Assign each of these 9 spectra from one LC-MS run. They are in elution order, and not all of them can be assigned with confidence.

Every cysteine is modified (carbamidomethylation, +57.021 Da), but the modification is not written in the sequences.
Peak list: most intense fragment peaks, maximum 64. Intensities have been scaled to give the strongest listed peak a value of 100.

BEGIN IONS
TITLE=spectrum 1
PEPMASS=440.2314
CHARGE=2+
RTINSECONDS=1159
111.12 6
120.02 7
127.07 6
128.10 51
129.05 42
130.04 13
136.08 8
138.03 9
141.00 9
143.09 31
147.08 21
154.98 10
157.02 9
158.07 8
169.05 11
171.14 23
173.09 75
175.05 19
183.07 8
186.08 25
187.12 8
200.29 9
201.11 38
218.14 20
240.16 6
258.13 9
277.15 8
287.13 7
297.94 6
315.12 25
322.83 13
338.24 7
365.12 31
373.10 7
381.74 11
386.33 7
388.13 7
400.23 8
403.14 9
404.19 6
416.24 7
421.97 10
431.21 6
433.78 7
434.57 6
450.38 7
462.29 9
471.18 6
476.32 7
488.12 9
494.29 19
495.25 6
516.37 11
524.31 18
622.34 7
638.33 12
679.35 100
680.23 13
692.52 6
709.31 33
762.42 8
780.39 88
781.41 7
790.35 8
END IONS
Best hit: VTGQEFAK
Conf.: 99%
Other contenders: nothing close
Theoretical neutral mass: 878.4498 Da
Annotation:
* 679.35 = y(6)
* 780.39 = y(7)
* 173.09 = a(2)
* 201.11 = b(2)
* 365.12 = y(3)
* 147.08 = y(1)
* 218.14 = y(2)
* 494.29 = y(4)
* 680.23 = y(6) iso1
* 258.13 = b(3)
* 183.07 = b(2)-H2O
* 762.42 = y(7)-H2O
* 120.02 = immonium F
* 476.32 = y(4)-H2O
* 386.33 = b(4)
* 781.41 = y(7) iso1
* 622.34 = y(5)
* 495.25 = y(4) iso1
* 431.21 = p-H2O++
* 240.16 = b(3)-H2O

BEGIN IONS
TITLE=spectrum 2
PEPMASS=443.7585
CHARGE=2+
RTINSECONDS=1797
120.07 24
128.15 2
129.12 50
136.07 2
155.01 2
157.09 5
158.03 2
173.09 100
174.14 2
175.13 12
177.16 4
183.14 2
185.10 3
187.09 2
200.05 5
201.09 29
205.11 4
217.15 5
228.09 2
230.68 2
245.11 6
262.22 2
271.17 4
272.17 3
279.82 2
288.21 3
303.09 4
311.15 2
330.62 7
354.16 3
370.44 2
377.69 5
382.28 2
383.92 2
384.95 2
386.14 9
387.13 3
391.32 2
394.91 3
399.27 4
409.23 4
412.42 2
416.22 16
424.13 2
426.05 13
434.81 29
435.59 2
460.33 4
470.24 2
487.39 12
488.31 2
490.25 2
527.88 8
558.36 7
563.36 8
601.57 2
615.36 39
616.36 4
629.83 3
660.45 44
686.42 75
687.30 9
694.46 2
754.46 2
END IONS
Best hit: SLAGAAQIR
Conf.: 98%
Other contenders: nothing close
Theoretical neutral mass: 885.5032 Da
Annotation:
* 173.09 = a(2)
* 686.42 = y(7)
* 615.36 = y(6)
* 434.81 = p-H2O++
* 201.09 = b(2)
* 416.22 = y(3)
* 487.39 = y(4)
* 175.13 = y(1)
* 687.30 = y(7) iso1
* 558.36 = y(5)
* 157.09 = y(1)-H2O
* 616.36 = y(6) iso1
* 271.17 = y(2)-NH3
* 399.27 = y(3)-NH3
* 272.17 = b(3)
* 288.21 = y(2)
* 311.15 = b(4)-H2O
* 183.14 = b(2)-H2O
* 382.28 = b(5)-H2O
* 488.31 = y(4) iso1

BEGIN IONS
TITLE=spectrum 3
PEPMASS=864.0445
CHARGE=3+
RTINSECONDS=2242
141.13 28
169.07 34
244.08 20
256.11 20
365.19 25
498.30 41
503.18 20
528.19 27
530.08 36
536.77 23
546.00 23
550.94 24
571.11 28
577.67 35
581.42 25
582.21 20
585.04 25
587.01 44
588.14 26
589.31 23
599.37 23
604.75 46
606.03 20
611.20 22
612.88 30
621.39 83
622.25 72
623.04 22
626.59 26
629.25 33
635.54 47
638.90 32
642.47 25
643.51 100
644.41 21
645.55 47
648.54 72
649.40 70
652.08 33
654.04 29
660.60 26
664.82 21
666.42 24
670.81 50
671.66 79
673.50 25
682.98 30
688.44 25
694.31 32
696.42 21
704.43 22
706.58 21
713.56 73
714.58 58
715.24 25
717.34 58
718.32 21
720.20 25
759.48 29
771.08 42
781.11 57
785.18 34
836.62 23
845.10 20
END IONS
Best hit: unknown

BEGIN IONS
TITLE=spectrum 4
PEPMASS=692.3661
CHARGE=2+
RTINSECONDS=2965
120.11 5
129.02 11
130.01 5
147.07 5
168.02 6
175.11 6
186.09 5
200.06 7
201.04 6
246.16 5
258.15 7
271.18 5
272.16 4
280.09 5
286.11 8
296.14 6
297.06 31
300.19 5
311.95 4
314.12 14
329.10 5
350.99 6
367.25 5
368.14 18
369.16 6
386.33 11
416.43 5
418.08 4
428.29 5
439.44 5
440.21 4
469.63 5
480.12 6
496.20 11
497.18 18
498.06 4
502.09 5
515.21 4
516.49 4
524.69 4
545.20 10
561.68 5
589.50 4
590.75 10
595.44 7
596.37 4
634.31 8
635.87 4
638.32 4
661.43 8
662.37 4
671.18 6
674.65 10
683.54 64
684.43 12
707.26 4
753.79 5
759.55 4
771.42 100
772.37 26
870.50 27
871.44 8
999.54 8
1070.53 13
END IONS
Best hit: QGQAEVPELTGVR
Conf.: 99%
Other contenders: nothing close
Theoretical neutral mass: 1382.7154 Da
Annotation:
* 771.42 = y(7)
* 683.54 = p-H2O++
* 297.06 = b(3)-NH3
* 870.50 = y(8)
* 772.37 = y(7) iso1
* 497.18 = b(5)-NH3
* 368.14 = b(4)-NH3
* 314.12 = b(3)
* 1070.53 = y(10)
* 386.33 = y(7)++
* 496.20 = b(5)-H2O
* 545.20 = y(5)
* 871.44 = y(8) iso1
* 286.11 = a(3)
* 999.54 = y(9)
* 369.16 = b(4)-NH3 iso1
* 175.11 = y(1)
* 296.14 = b(3)-H2O
* 168.02 = b(2)-H2O
* 367.25 = b(4)-H2O
* 186.09 = b(2)
* 498.06 = b(5)-NH3 iso1

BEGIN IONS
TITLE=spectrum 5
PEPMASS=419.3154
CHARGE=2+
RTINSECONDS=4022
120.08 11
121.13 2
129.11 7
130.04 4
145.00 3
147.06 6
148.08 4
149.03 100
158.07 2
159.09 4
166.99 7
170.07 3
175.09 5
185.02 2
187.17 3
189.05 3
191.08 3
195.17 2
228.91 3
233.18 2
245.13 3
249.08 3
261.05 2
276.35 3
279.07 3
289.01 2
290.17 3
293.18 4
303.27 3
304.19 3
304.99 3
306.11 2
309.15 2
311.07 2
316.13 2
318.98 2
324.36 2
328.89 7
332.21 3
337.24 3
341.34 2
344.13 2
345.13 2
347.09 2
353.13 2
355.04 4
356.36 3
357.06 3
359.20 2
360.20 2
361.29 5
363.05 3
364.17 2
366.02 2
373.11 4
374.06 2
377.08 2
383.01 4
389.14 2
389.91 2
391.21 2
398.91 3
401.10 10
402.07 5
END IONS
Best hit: no peptide assigned

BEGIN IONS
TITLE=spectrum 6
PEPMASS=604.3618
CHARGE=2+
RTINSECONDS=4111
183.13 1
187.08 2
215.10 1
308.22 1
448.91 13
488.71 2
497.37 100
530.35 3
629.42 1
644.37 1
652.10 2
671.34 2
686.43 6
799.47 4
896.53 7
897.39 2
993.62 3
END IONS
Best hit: LTPPLGVLQNR
Conf.: 99%
Other contenders: nothing close
Theoretical neutral mass: 1206.7085 Da
Annotation:
* 497.37 = y(9)++
* 448.91 = y(8)++
* 896.53 = y(8)
* 686.43 = y(6)
* 799.47 = y(7)
* 993.62 = y(9)
* 530.35 = y(4)
* 897.39 = y(8) iso1

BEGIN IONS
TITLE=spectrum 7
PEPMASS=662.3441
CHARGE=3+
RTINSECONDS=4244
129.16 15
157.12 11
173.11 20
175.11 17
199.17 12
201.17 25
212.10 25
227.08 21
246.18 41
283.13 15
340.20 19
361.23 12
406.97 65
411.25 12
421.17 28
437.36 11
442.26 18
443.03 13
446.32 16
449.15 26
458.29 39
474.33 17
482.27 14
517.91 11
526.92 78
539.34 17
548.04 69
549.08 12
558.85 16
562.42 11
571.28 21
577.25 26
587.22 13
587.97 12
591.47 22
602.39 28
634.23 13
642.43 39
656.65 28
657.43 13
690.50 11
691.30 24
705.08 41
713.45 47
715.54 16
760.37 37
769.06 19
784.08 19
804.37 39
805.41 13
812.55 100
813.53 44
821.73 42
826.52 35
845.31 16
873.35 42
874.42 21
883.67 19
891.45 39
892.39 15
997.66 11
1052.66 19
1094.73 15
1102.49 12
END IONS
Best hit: QM[Oxidation]GFPQVSVSHEVSPLVK
Conf.: 10%
Other contenders: PEPPPPPGGPDHPPRERR (10%); MTTDQNLM[Oxidation]LYTKLAGLR (5%); something else (75%)
Annotation for the leading candidate:
* 548.04 = y(10)++
* 873.35 = b(8)-H2O
* 246.18 = y(2)
* 705.08 = y(13)++
* 891.45 = b(8)
* 642.43 = y(6)
* 804.37 = b(7)
* 656.65 = p-H2O+++
* 577.25 = b(5)
* 591.47 = y(11)++
* 1094.73 = y(10)
* 892.39 = b(8) iso1
* 805.41 = b(7) iso1

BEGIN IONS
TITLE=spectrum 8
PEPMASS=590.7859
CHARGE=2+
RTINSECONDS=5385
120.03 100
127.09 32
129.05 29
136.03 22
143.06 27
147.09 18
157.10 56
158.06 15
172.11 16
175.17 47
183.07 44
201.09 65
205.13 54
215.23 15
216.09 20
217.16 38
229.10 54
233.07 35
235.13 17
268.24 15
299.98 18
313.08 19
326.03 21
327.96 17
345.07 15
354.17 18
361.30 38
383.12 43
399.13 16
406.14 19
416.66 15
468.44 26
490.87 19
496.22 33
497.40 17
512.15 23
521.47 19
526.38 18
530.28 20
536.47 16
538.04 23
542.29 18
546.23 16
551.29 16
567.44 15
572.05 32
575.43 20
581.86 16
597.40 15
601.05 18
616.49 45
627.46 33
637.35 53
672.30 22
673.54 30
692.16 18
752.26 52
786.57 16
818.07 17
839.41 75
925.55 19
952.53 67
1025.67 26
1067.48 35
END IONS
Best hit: IDLSDFEWR
Conf.: 99%
Other contenders: nothing close
Theoretical neutral mass: 1179.5560 Da
Annotation:
* 120.03 = immonium F
* 839.41 = y(6)
* 952.53 = y(7)
* 201.09 = a(2)
* 157.10 = y(1)-H2O
* 229.10 = b(2)
* 637.35 = y(4)
* 752.26 = y(5)
* 175.17 = y(1)
* 361.30 = y(2)
* 1067.48 = y(8)
* 526.38 = b(5)-H2O
* 581.86 = p-H2O++

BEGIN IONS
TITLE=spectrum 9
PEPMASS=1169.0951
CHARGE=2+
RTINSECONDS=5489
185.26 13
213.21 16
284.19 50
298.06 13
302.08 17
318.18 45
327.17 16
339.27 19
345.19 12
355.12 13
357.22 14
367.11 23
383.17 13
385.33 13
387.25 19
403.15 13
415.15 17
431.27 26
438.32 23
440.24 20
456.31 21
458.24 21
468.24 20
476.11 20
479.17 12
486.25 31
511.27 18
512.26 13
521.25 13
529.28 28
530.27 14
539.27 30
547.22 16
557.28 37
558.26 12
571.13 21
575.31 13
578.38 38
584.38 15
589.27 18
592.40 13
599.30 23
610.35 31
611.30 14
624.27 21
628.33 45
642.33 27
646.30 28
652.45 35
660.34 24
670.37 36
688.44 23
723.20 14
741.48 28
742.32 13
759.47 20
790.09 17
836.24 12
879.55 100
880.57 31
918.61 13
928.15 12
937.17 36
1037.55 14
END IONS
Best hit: IVAM[Oxidation]TSSAPPSIEGTPGFFINGK
Conf.: 90%
Other contenders: nothing close
Theoretical neutral mass: 2336.1722 Da
Annotation:
* 879.55 = y(8)
* 284.19 = b(3)
* 318.18 = y(3)
* 578.38 = y(5)
* 880.57 = y(8) iso1
* 431.27 = b(4) or y(4)
* 688.44 = b(7)-H2O
* 759.47 = b(8)-H2O
* 213.21 = b(2)
* 1037.55 = y(10)
* 185.26 = a(2)

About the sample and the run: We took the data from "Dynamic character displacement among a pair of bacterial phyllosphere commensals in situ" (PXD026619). The study covers Rhizobium sp. Leaf68 and Sphingomonas sp. Leaf257. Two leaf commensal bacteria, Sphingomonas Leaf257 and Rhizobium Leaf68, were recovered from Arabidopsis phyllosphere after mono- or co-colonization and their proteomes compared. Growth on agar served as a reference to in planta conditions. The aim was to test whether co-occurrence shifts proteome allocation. The protein sample was treated with trypsin for digestion. The measurements used Orbitrap Fusion as the mass spectrometer and HCD for fragmentation. Low-resolution MS/MS; allow 0.5 m/z on fragment masses.